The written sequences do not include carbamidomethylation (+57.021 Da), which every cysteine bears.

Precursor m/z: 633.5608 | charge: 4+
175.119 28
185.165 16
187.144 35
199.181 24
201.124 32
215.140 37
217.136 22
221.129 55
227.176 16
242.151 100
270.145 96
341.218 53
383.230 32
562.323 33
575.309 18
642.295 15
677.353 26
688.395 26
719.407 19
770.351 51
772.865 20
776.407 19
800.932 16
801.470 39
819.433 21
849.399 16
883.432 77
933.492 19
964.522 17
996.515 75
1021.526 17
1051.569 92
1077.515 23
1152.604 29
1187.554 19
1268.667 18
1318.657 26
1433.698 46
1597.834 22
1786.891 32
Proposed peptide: IQVICNNQQDLQDWVDHLHR
ID confidence: probable
Modified residues: only the fixed ones; Calculated monoisotopic mass: 2530.2135 Da; Mass error: +0.2 ppm; Protein: Rho guanine nucleotide exchange factor 7b isoform X1 (arhgef7b, A0A8M6Z5N5); Neutral mass: 2530.214 Da
Peaks accounted for: y_1+ (175.119), b_2+ (242.151), b_3+ (341.218), y_4+ (562.323), y_5+ (677.353), y_12-NH3++ (772.865), y_6+ (776.407), y_8+ (1077.515), y_9-H2O+ (1187.554), y_10+ (1318.657), y_11+ (1433.698)

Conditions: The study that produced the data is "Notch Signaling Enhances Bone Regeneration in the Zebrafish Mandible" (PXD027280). The sample material stems from Danio rerio. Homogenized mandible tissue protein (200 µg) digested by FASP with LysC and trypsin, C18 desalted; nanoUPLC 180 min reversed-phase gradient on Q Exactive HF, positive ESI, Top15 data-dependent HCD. Experimental condition: material: regenerating mandible tissue. Proteins were digested with trypsin. Instrument | Q Exactive HF. These are deconvoluted peaks, so an ion of higher charge, the precursor included, can appear at its 1+ m/z.